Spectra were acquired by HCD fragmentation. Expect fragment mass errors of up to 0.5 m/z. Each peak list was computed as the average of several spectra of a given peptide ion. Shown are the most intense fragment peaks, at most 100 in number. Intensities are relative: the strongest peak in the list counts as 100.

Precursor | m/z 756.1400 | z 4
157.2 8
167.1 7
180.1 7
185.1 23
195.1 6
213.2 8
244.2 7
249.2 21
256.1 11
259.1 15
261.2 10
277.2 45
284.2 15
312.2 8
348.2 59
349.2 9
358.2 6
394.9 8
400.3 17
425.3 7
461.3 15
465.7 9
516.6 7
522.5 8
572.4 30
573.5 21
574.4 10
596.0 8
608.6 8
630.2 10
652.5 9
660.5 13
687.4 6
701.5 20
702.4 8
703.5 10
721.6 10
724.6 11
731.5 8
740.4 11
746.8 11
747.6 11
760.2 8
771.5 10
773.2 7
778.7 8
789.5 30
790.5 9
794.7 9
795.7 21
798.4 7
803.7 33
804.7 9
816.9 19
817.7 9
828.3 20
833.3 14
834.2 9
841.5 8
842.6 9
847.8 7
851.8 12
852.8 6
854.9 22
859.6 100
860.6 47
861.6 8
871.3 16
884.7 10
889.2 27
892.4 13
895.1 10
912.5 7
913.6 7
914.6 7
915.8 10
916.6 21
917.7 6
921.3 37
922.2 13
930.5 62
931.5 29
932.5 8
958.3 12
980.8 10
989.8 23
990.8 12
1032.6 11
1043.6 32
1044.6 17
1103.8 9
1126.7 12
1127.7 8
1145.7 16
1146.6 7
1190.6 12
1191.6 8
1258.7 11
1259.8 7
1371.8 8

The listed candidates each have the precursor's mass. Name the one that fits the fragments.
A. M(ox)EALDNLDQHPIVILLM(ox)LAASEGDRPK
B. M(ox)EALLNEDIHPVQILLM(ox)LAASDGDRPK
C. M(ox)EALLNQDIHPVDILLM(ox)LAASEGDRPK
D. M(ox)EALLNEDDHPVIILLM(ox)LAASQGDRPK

C, sequence M(ox)EALLNQDIHPVDILLM(ox)LAASEGDRPK.

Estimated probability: 99%
Interpreted peaks: 244.2: y2 | 400.3: y3 | 572.4: y5 | 701.5: y6 | 394.9: y7²⁺ | 859.6: y8 | 930.5: y9 | 1043.6: y10 | 522.5: y10²⁺ | 1190.6: y11 | 596.0: y11²⁺ | 652.5: y12²⁺ | 921.3: y17²⁺ | 989.8: y18²⁺ | 1103.8: y20²⁺ | 277.2: b2 | 348.2: b3 | 461.3: b4 | 803.7: b14²⁺ | 916.6: b16²⁺ | 771.5: y7-NH3 | 841.5: y8-H2O | 259.1: b2-H2O | 798.4: b7-H2O | 794.7: b14-H2O²⁺ | 249.2: a2 | 660.5: a6 or y18³⁺ | 702.4: y6 13C | 860.6: y8 13C | 1191.6: y11 13C